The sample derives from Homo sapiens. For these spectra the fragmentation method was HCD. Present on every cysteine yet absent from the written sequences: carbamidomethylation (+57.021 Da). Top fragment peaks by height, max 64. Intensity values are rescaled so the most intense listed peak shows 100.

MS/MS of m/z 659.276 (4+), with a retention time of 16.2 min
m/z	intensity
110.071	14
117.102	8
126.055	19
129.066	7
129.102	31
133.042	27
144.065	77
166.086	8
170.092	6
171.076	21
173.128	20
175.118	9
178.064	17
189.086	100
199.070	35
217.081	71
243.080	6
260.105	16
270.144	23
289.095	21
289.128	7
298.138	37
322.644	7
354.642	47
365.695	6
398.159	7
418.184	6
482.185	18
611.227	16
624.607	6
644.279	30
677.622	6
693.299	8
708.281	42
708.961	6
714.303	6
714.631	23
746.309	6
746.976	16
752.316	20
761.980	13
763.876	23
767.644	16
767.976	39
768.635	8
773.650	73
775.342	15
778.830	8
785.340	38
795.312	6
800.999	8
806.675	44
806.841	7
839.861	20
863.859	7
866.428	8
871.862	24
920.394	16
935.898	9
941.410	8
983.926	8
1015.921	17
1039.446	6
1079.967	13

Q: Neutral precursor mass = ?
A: The expression (m/z − 1.00728) × 4 evaluates to 2633.075 Da.

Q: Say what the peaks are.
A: 175.118 (y1) | 482.185 (y3) | 611.227 (y4) | 708.281 (y5) | 354.642 (y5^2) | 795.312 (y6) | 398.159 (y6^2) | 778.830 (y12^2) | 871.862 (y14^2) | 935.898 (y15^2) | 1015.921 (y16^2) | 677.622 (y16^3) | 1079.967 (y17^2) | 773.650 (y18^3) | 806.675 (y19^3) | 217.081 (b2) | 920.394 (b15^2) | 418.184 (y3-CH4SO) | 644.279 (y5-CH4SO) | 322.644 (y5-CH4SO^2) | 839.861 (y14-CH4SO^2) | 983.926 (y16-CH4SO^2) | 199.070 (b2-H2O) | 298.138 (b3-H2O) | 189.086 (a2) | 260.105 (int. VC) | 289.095 (int. CQ) | 133.042 (Imm-C(cam))

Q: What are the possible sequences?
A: DTVCQCKEGTFRNENSPEM[Oxidation]CR, very strong

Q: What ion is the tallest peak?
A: Assignment for m/z 189.086: a2, i.e. the first 2 residues (DT), charge 1+, minus CO.

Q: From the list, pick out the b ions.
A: b2 and b15.

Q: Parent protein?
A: Tumor necrosis factor receptor superfamily member 10C (TNFRSF10C, O14798), residues 106 to 126.